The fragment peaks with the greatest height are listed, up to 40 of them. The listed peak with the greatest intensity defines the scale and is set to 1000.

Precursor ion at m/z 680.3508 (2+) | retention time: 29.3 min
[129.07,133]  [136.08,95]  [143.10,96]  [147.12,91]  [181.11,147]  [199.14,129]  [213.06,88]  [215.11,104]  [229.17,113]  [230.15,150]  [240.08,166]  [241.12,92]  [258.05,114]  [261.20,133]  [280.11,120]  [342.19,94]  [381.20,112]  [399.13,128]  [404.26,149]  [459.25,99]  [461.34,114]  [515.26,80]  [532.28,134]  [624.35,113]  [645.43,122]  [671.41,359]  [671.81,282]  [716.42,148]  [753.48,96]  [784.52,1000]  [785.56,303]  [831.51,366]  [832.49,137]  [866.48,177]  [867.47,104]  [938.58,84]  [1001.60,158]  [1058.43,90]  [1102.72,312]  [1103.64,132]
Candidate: QETGLDAIQWAK
Confidence: very strong
Could also be: none close
Molecular formula: C60H94N16O20; Mass error: +3.0 ppm; Explained intensity: 46%; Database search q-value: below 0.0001; Source protein: Imidazole glycerol phosphate synthase subunit HisF (hisF, A9A5X0); Neutral mass: 1358.687 Da; Stretches of unproven order: Q1-E2, G4-L5, W10-A11
Peak identities:
y1-H2O	129.07
y1	147.12
a2	230.15
b2-H2O	240.08
b2	258.05
b3-NH3	342.19
b4-NH3	399.13
y3	404.26
y4-NH3	515.26
y4	532.28
y5	645.43
parent-H2O(2+)	671.41
y6	716.42
y7	831.51
y7 13C	832.49
b9-H2O	938.58
y9	1001.60
y10	1102.72
y10 13C	1103.64

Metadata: The sample was obtained from Nitrosopumilus maritimus SCM1. Proteolysis: trypsin. Note that the instrument was Orbitrap Fusion. Low-resolution MS/MS; allow 0.5 m/z on fragment masses.